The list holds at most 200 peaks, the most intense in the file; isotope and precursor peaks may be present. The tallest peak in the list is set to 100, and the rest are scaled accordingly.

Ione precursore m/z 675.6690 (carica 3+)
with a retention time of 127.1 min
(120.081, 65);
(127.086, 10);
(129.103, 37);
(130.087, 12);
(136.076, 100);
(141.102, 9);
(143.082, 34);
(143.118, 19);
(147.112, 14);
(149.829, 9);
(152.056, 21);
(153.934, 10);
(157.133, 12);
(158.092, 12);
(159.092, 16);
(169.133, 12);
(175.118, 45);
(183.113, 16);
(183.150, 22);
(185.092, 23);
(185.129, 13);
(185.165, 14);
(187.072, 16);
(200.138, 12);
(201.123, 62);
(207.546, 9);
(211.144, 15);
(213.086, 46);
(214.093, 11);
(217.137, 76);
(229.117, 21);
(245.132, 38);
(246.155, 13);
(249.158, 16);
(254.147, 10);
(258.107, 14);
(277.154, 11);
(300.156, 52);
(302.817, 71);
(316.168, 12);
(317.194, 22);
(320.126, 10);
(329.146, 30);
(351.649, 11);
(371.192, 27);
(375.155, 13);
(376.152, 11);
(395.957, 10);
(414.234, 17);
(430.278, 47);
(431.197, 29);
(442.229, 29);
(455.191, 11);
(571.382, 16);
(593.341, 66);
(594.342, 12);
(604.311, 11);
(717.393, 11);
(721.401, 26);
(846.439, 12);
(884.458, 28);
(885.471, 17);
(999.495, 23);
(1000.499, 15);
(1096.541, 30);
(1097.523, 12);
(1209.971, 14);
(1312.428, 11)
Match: AAADLISGETPDYQYLAAR
Confidence: high
PTMs: none
Elemental formula: C89H137N23O31
Theoretical neutral mass: 2023.9851 Da
Backbone bonds with an ion: 12 of 18
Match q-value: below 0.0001
Taxon: Proteus mirabilis
Measured neutral mass: 2023.985 Da
Identified fragments:
mz,ion
136.076,imm(Y)
143.082,b2
158.092,y1-NH3
175.118,y1
246.155,y2
258.107,internal-AAD
300.156,internal-ADL
317.194,y3
329.146,b4
371.192,internal-AADL
376.152,internal-PDY
414.234,a5
430.278,y4
442.229,b5
455.191,internal-YQY
593.341,y5
594.342,y5 M+1
721.401,y6
884.458,y7
999.495,y8
1000.499,y8 M+1
1096.541,y9

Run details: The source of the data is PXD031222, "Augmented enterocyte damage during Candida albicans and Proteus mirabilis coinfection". Species listed for the study: Candida albicans and Proteus mirabilis HI4320. Recorded for this sample: strain: HI4320; medium: KBM cell culture medium; treatment: none (unconditioned medium); time: 5 h. Digestion of the proteins employed trypsin. Analysis was carried out on Q Exactive HF.